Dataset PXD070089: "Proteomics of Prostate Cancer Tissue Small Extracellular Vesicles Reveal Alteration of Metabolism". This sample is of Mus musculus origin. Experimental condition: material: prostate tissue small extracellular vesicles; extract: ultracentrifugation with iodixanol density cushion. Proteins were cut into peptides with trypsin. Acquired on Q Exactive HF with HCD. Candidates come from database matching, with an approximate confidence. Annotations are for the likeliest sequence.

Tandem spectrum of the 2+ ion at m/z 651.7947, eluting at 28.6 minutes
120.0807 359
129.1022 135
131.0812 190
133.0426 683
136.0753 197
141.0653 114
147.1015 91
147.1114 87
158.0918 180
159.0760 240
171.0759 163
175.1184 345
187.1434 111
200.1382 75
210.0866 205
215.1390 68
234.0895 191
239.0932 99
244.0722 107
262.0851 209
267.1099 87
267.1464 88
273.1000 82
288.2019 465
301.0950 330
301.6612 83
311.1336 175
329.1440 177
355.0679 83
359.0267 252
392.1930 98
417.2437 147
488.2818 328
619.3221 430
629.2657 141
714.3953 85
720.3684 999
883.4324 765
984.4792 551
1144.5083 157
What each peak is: y1 (175.1184), y2 (288.2019), y3 (417.2437), y4 (488.2818), y5 (619.3221), y6 (720.3684), y7 (883.4324), y8 (984.4792), y9 (1144.5083), b2 (159.0760), y1-17 (158.0918), b2-18 (141.0653), b3-18 (301.0950), a2 (131.0812), internal-TC(cam)-28 (234.0895), internal-TC(cam)-18 (244.0722), internal-TC(cam) (262.0851), Imm-C(cam) (133.0426), Imm-Y (136.0753)
Putative IDs:
1. GTC(cam)TYTMAELR: confident
Calculated mass: 1301.5744 Da
Precursor error: +0.3 ppm
Backbone bonds with an ion: 9 of 10
Source protein: Mucin-2 (Fcgbpl1, E9PVG8)
Residues: 76-86